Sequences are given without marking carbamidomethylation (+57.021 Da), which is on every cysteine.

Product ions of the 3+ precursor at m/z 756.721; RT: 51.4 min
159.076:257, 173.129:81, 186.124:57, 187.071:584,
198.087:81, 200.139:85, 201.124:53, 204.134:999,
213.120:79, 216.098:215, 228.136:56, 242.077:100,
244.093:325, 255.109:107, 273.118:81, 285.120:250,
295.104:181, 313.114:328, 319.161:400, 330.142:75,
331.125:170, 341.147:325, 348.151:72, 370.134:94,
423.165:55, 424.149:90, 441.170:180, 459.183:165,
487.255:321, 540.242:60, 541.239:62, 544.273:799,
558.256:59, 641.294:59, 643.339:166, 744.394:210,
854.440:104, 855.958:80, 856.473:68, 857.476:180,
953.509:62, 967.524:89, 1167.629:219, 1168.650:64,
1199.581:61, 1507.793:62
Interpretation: AN[+0.9840]GSQVTVGVRPEDITVGPADGK
Certainty: 95%
Runners-up: nothing close
Mods: deamidation on N2 | Molecular formula: C95H158N28O36 | Backbone bonds with an ion: 13 of 22 | Measured neutral mass: 2267.141 Da | Residues the ladder does not order: A1-N2, T7-P12, E13-D14, P19-A20, G22-K23
Matched peaks:
m/z 204.134: y2+
m/z 319.161: y3+
m/z 487.255: y5+
m/z 544.273: y6+
m/z 643.339: y7+
m/z 744.394: y8+
m/z 857.476: y9+
m/z 855.958: y17++
m/z 187.071: b2+
m/z 244.093: b3+
m/z 331.125: b4+
m/z 459.183: b5+
m/z 558.256: b6+
m/z 1167.629: b12+
m/z 186.124: y2-H2O+
m/z 313.114: b4-H2O+
m/z 441.170: b5-H2O+
m/z 540.242: b6-H2O+
m/z 641.294: b7-H2O+
m/z 854.440: b17-NH3++
m/z 159.076: a2+
m/z 216.098: a3+
m/z 173.129: internal VT-CO
m/z 200.139: internal QV-CO
m/z 201.124: internal VT
m/z 228.136: internal QV
m/z 255.109: internal GSQ-H2O
m/z 273.118: internal GSQ
m/z 341.147: internal GPAD

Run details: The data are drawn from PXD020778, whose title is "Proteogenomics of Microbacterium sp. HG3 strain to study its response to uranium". Species: Microbacterium sp. Experimental condition: strain: HG3. Protein digestion was performed with trypsin. Data acquired on Q Exactive HF.